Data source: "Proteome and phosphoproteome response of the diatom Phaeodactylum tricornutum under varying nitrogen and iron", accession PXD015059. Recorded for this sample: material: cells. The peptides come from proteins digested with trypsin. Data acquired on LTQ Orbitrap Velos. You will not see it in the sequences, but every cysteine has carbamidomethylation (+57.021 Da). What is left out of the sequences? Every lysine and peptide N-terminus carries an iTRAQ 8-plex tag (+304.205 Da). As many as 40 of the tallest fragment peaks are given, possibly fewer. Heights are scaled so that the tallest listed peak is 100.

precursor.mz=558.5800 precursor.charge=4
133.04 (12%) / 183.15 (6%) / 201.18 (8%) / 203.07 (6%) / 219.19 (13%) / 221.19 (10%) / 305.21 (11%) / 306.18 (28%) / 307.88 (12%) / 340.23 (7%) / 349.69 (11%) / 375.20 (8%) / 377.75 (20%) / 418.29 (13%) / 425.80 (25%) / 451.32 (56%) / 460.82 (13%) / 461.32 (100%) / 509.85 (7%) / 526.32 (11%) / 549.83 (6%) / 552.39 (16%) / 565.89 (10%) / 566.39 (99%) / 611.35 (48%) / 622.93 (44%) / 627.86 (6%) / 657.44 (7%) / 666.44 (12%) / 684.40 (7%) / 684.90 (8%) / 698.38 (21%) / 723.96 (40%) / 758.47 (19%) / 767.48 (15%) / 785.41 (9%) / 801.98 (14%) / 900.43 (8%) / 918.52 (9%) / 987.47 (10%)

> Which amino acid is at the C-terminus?
Lysine, written K.

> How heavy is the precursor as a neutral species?
Using (m/z − 1.00728) × 4, the mass is 2230.291 Da.

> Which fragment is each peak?
451.32  y1
611.35  y2
306.18  y2++
698.38  y3
349.69  y3++
785.41  y4
900.43  y5
987.47  y6
418.29  b1
425.80  b2++
461.32  b3++
509.85  b4++
566.39  b5++
622.93  b6++
666.44  b7++
723.96  b8++
767.48  b9++
657.44  b7-H2O++
758.47  b9-H2O++
801.98  b10-H2O++
203.07  int. SD
133.04  C(cam) immonium
305.21  tag ion

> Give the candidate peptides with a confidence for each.
* LKAPILSDSSCK (secure)

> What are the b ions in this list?
b1, b2, b3, b4, b5, b6, b7, b8 and b9.

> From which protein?
Serine protease 1 (PRSS1, P00760, Bos taurus), residues 161 to 172.

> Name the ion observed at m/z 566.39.
The annotation at m/z 566.39 is b5++, which stands for the first 5 residues (LKAPI), charge 2+.